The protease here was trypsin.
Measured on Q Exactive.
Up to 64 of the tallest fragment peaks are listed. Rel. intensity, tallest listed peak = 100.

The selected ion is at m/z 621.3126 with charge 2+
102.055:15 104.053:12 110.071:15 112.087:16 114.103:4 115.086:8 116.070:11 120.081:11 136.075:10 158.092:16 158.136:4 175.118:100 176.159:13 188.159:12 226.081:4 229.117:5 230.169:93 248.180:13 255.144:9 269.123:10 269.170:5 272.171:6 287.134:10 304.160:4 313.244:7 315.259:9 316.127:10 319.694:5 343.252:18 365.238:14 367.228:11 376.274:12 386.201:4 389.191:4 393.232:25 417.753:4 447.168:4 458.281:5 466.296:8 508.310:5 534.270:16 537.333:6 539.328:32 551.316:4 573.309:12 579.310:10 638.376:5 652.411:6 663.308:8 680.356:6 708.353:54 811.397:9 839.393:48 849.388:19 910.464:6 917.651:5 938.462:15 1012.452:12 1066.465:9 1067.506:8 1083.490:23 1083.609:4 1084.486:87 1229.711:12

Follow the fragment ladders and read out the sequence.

The 2+ precursor at m/z 621.3126 corresponds to a neutral mass of 1240.611 Da.

Start at 19.018 (water plus a proton) and follow the y series from the C-terminus:
y1 175.118: +156.100 = R
y2 304.160: +129.042 = E
y4 534.270: +230.110 = possibly E + T, or M + V
y5 663.308: +129.038 = E
y6 849.388: +186.080 = W
From the last y ion to the whole peptide (MH+): 392.23 = Y with the terminal +229.16

b ions, from the N-terminus, starting at a proton (1.007):
b1 393.232: +392.225 = Y with the terminal +229.16
b2 579.310: +186.078 = W
b3 708.353: +129.043 = E
b4 839.393: +131.040 = M
b5 938.462: +99.069 = V
b6 1067.506: +129.044 = E
Spacing between the final b ion and MH+ minus water: 156.10 = R

This spectrum was matched to [TMT6plex]-YWEMVER, which has a computed mass of 1240.611 Da.

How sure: secure
Fragment ions: 175.12 = y1+; 230.17 = intact tag; 708.35 = b3+; 839.39 = b4+; 393.23 = b1+; 849.39 = y6+; 534.27 = y4+; 158.09 = y1-NH3+; 112.09 = immonium R-NH3; 938.46 = b5+; 102.06 = immonium E; 365.24 = a1+; 104.05 = immonium M; 579.31 = b2+; 136.08 = immonium Y; 287.13 = y2-NH3+; 811.40 = a4+; 1067.51 = b6+; 663.31 = y5+; 910.46 = a5+; 680.36 = a3+; 447.17 = int WEM; 551.32 = a2+; 304.16 = y2+; 386.20 = y3-NH3+